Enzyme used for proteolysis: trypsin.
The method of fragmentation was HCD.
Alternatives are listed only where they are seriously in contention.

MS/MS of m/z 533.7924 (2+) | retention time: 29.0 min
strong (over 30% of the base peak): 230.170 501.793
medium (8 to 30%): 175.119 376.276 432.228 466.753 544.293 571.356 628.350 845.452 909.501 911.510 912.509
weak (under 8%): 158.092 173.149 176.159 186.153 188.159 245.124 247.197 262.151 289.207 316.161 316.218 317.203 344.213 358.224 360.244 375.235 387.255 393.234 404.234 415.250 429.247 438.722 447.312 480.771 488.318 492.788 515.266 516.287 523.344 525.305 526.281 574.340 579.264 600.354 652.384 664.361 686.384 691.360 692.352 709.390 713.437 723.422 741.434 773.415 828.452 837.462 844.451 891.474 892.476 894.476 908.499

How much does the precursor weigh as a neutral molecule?
The value is 1065.570 Da, the product of (m/z − 1.00728) and 2.

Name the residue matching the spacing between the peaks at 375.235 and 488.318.
Gap of 113.083 observed, consistent with residue mass 113.084 for leucine or isoleucine (L/I).

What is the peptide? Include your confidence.
[+229.1629]-SDM[+15.9949]LLSR (prob. 0.99)

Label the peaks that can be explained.
158.092 is y1-NH3, 175.119 is y1, 230.170 is tag ion, 245.124 is y2-NH3, 262.151 is y2, 289.207 is a1, 317.203 is b1, 375.235 is y3, 404.234 is a2, 432.228 is b2, 488.318 is y4, 501.793 is precursor-CH4SO^2, 515.266 is b3-CH4SO, 571.356 is y5-CH4SO, 579.264 is b3, 628.350 is b4-CH4SO, 686.384 is y6-CH4SO, 692.352 is b4, 741.434 is b5-CH4SO

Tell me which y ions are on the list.
y1, y2, y3 and y4.

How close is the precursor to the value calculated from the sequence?
Referenced to the computed m/z of 533.7918, the error is +1.0 ppm.

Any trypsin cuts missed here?
None were missed.

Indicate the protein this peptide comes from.
Protein NipSnap homolog 2 (NIPSNAP2, O75323, Homo sapiens), residues 158 to 164 (shared; other genes: 1).